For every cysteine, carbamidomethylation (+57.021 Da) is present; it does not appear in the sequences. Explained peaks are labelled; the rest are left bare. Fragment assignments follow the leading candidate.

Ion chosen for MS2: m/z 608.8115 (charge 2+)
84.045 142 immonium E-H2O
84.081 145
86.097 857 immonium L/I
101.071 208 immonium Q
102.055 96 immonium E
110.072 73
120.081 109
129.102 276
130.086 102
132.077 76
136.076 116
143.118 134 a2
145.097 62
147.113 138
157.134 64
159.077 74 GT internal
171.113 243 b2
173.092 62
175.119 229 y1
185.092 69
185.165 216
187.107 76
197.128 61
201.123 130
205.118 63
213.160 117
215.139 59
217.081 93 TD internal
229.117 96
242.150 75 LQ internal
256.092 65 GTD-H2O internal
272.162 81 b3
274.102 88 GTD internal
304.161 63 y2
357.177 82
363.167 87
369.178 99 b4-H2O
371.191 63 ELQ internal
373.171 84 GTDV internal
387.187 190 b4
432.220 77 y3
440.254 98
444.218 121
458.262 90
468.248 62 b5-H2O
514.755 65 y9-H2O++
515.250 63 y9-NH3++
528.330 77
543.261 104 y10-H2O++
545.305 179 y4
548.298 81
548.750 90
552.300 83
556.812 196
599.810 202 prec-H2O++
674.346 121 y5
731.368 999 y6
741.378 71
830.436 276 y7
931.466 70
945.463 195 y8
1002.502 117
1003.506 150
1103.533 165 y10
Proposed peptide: LGTDVGELQER
Probability correct: 99%
PTMs: none
Elemental formula: C50H85N15O20
Monoisotopic mass: 1215.6095 Da
Mass error: -0.9 ppm
Share of listed intensity explained: 60%
Bonds covered: 10 of 10
Residues the ladder does not order: none

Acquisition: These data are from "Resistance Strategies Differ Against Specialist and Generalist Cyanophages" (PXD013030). Experimental condition: organism: Synechococcus; treatment: cyanophage infection. Cleavage enzyme: trypsin. Run on Q Exactive, fragmented with HCD.